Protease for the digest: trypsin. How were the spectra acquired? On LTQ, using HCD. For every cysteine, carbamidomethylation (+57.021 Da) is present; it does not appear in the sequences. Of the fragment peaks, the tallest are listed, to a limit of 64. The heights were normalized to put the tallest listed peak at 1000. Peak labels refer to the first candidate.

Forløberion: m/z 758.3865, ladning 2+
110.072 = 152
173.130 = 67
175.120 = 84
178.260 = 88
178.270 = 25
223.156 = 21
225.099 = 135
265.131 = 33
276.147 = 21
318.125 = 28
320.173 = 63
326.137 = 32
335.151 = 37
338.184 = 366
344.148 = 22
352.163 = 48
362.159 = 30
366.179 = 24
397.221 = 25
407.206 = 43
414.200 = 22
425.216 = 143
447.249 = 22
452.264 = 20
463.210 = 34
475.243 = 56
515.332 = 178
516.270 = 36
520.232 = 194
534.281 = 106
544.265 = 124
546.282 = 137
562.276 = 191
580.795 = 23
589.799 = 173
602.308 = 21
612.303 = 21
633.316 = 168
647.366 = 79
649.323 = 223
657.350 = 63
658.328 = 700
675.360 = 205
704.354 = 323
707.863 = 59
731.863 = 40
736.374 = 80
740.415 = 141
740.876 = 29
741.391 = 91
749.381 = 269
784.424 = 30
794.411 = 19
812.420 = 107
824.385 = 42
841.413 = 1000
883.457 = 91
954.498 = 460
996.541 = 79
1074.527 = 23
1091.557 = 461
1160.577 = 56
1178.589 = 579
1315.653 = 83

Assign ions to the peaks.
[(175.120, "y1"), (335.151, "y2"), (463.210, "y3"), (520.232, "y4"), (633.316, "y5"), (704.354, "y6"), (841.413, "y7"), (954.498, "y8"), (1091.557, "y9"), (546.282, "y9 2+"), (1178.589, "y10"), (589.799, "y10 2+"), (1315.653, "y11"), (658.328, "y11 2+"), (707.863, "y12 2+"), (338.184, "b3"), (425.216, "b4"), (562.276, "b5"), (675.360, "b6"), (812.420, "b7"), (883.457, "b8"), (996.541, "b9"), (318.125, "y2-NH3"), (824.385, "y7-NH3"), (1074.527, "y9-NH3"), (1160.577, "y10-H2O"), (580.795, "y10-H2O 2+"), (649.323, "y11-H2O 2+"), (320.173, "b3-H2O"), (407.206, "b4-H2O"), (544.265, "b5-H2O"), (657.350, "b6-H2O"), (794.411, "b7-H2O"), (173.130, "a2"), (397.221, "a4"), (534.281, "a5"), (647.366, "a6"), (784.424, "a7"), (749.381, "precursor-H2O 2+"), (225.099, "int(HS)"), (344.148, "int(HSH-H2O)"), (362.159, "int(HSH)"), (475.243, "int(HSHI)"), (110.072, "H immonium")]

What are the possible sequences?
TVHSHIHALGQCR
Certainty: high, 99%
Competing matches: none in contention

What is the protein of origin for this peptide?
prephenate dehydratase (pheA, Q2KDY0), residues 103 to 115.